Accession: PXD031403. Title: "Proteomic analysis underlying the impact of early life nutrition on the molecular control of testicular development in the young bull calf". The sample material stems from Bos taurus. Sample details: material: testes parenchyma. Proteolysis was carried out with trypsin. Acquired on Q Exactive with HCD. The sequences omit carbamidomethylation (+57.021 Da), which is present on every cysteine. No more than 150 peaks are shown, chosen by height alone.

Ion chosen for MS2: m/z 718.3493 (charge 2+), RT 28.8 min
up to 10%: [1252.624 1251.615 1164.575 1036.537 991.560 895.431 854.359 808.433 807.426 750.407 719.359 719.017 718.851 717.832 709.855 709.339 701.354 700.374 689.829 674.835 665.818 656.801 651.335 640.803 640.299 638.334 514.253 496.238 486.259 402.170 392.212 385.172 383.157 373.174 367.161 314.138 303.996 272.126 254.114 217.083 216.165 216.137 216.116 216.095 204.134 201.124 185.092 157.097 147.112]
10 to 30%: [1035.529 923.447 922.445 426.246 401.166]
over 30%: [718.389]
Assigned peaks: 147.112 (y1 +K); 392.212 (y4 +SSA); 651.335 (y7 +STA); 750.407 (y8 +V); 807.426 (y9 +G); 922.445 (y10 +N[+0.9840]); 1035.529 (y11 +L); 1164.575 (y12 +E); 1251.615 (y13 +S); 674.835 (y14^2 +P); 185.092 (b2 +SP); 272.126 (b3 +S); 401.166 (b4 +E); 514.253 (b5 +L); 201.124 (y2-NH3); 665.818 (y14-H2O^2); 254.114 (b3-H2O); 383.157 (b4-H2O); 496.238 (b5-H2O); 157.097 (a2); 373.174 (a4); 486.259 (a5); 709.339 (prec-H2O^2); 217.083 (internal SE); 314.138 (internal PSE); 402.170 (b4 13C); 808.433 (y9 13C); 923.447 (y10 13C); 1036.537 (y11 13C); 1252.624 (y13 13C)
Likeliest peptide: SPSELN[+0.9840]GVSTASSAK (near certain)
Modified residues: deamidation on N6
Chemical formula: C58H98N16O26
Precursor mass error: +0.2 ppm
Share of listed intensity explained: 42%
Bond coverage: 10 of 14
Neutral mass: 1434.684 Da